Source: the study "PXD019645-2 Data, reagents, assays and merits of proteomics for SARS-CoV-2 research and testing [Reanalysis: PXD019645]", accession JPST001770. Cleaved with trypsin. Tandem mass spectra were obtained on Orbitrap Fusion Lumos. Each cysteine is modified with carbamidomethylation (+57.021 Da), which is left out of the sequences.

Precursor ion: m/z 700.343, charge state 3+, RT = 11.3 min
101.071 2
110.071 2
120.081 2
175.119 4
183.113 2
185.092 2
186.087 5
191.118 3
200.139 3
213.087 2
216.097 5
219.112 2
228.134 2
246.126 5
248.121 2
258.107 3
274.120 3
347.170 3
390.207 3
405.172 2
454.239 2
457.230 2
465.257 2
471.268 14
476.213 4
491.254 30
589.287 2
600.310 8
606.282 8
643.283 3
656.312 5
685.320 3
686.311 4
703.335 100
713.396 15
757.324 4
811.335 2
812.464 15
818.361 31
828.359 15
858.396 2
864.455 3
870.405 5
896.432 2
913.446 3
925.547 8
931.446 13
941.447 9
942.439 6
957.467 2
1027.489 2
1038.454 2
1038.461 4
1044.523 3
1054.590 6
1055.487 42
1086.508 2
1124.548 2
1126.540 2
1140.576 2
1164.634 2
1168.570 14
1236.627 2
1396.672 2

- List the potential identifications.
  ANLGHYGDINLLDPDTSQR
Confidence: almost certain, 99%
Alternatives: n/a

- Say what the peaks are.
  101.071: imm Q
110.071: imm H
175.119: y1
185.092: int(DP-CO)
186.087: b2
200.139: int(NL-CO)
213.087: int(DP)
216.097: int(SQ)
228.134: int(NL)
390.207: y3
491.254: y4
606.282: y5
656.312: b6
685.320: y6-H2O
686.311: y6-NH3
703.335: y6
811.335: b8-NH3
818.361: y7
828.359: b8
913.446: a9
931.446: y8
941.447: b9
957.467: y17(2+)
1027.489: a10
1038.461: b10-NH3
1044.523: y9
1055.487: b10
1140.576: a11
1168.570: b11
1396.672: b13